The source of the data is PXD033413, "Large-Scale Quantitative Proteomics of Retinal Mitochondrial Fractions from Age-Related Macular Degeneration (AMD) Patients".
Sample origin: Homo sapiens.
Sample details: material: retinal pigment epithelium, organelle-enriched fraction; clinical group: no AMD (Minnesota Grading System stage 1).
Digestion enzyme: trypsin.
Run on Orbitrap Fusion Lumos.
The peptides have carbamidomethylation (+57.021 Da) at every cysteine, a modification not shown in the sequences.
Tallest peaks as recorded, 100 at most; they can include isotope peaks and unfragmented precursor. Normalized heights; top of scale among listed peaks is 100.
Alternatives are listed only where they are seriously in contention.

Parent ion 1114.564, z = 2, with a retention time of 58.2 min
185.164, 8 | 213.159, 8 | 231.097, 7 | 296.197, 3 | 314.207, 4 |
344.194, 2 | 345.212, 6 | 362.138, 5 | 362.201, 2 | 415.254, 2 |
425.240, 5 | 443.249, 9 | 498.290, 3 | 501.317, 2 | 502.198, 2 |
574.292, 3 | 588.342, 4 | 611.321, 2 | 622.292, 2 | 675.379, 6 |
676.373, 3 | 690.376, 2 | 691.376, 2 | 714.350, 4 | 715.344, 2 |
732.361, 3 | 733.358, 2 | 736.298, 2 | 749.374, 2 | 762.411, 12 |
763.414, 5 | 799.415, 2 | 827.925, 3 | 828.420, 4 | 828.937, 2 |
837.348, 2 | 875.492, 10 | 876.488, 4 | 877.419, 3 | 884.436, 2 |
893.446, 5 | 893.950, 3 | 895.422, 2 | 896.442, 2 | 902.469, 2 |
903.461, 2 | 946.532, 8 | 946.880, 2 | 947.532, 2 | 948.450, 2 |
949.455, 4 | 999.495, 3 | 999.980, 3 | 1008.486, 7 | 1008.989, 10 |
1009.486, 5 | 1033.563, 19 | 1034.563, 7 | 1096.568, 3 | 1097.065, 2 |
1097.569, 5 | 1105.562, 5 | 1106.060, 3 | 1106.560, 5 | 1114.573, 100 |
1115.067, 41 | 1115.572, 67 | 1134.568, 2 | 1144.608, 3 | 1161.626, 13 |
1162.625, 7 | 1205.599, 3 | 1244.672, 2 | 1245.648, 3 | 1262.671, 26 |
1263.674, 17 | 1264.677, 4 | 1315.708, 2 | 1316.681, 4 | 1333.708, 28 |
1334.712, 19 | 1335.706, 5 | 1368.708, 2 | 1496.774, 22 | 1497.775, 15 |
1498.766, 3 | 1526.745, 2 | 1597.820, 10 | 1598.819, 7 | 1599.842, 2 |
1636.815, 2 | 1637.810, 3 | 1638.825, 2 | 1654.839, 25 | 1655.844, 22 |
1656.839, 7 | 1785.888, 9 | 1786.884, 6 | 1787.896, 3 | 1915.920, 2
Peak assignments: a2 = 185.164, b2 = 213.159, internal TE = 231.097, b3-H2O = 296.197, b3 = 314.207, y3 = 345.212, internal TEM = 362.138, a4 = 415.254, b4-H2O = 425.240, b4 = 443.249, y4 = 501.317, b5 = 574.292, y5 = 588.342, y6 = 675.379, b7-H2O = 714.350, b7 = 732.361, b7+i = 733.358, y7 = 762.411, y7+i = 763.414, y15^2 = 799.415, y16^2 = 827.925, y16^2+i = 828.420, y8 = 875.492, y8+i = 876.488, b8-H2O = 877.419, y17-H2O^2 = 884.436, y17^2 = 893.446, y17^2+i = 893.950, b8 = 895.422, y9 = 946.532, y9+i = 947.532, b9-H2O = 948.450, y18-NH3^2 = 949.455, y19-H2O^2 = 999.495, y19-NH3^2 = 999.980, y19^2 = 1008.486, y19^2+i = 1008.989, y19^2+2i = 1009.486, y10 = 1033.563, y10+i = 1034.563, parent-H2O^2 = 1105.562, parent-H2O^2+i = 1106.060, parent-H2O^2+2i = 1106.560, parent^2 = 1114.573, parent^2+i = 1115.067, parent^2+2i = 1115.572, y11-NH3 = 1144.608, y11 = 1161.626, y11+i = 1162.625, y12-H2O = 1244.672, y12-NH3 = 1245.648, y12 = 1262.671, y12+i = 1263.674, y12+2i = 1264.677, y13-H2O = 1315.708, y13-NH3 = 1316.681, y13 = 1333.708, y13+i = 1334.712, y13+2i = 1335.706, y14 = 1496.774, y14+i = 1497.775, y14+2i = 1498.766, y15 = 1597.820, y15+i = 1598.819, y16-H2O = 1636.815, y16-NH3 = 1637.810, y16-NH3+i = 1638.825, y16 = 1654.839, y16+i = 1655.844, y16+2i = 1656.839, y17 = 1785.888, y17+i = 1786.884, y17+2i = 1787.896
Peptide: LVTEMGTYATQSALSSSRPTK
Chance of being right: 0.99
Not ruled out: none found
Cleavages seen: 17 of 20
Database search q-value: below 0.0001
Source protein: Coatomer subunit beta (COPB1, P53618)
Protein positions: 514-534
Protein's organism: Homo sapiens
Neutral mass: 2227.113 Da